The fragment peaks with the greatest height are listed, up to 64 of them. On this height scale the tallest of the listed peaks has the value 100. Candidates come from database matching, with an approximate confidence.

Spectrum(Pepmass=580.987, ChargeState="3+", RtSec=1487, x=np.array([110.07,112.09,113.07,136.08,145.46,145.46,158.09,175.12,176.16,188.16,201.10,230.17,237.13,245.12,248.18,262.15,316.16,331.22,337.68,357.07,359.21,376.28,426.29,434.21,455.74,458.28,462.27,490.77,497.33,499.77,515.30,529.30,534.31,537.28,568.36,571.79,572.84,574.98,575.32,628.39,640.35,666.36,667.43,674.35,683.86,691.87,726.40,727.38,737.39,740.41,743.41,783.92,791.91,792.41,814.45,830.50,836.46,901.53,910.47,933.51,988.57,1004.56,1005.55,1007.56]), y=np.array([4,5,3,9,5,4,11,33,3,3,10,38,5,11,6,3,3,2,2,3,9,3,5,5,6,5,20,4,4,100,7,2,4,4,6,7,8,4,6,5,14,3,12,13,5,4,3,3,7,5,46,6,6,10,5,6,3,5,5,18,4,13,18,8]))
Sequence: [TMT6plex]-EVGIDAPRPDSISR (almost certain, 99%)
PTMs: a TMT 6/10/11-plex tag on the N-terminus; Formula: C71[13C]4H126N21[15N]O25; Monoisotopic mass: 1739.9369 Da; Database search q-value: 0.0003; Observed mass: 1739.939 Da; Residues whose order the peaks leave open: P7-R8, P9-D10
Identified fragments: 112.09 is R-NH3 immonium, 158.09 is y1-NH3, 175.12 is y1, 230.17 is whole tag, 245.12 is y2-NH3, 262.15 is y2, 331.22 is a1, 337.68 is y6^2, 359.21 is b1, 455.74 is y8-NH3^2, 458.28 is b2, 462.27 is y4, 490.77 is y9-H2O^2, 499.77 is y9^2, 515.30 is b3, 534.31 is b8^2, 574.98 is p-H2O^3, 575.32 is p-H2O^3 iso1, 628.39 is b4, 640.35 is b10^2, 666.36 is internal-PRPDSI, 674.35 is y6, 683.86 is b11^2, 691.87 is y13^2, 740.41 is b12^2, 743.41 is b5, 783.92 is b13^2, 814.45 is b6, 910.47 is y8-NH3

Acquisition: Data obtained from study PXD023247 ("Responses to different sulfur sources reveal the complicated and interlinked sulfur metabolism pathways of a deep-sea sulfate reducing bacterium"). The biological source of the sample is Oceanidesulfovibrio marinus. Recorded for this sample: run type: fraction series; strain: CS1; material: cells. The protease used was trypsin. Mass spectrometer: Q Exactive Plus. Fragmentation method: HCD.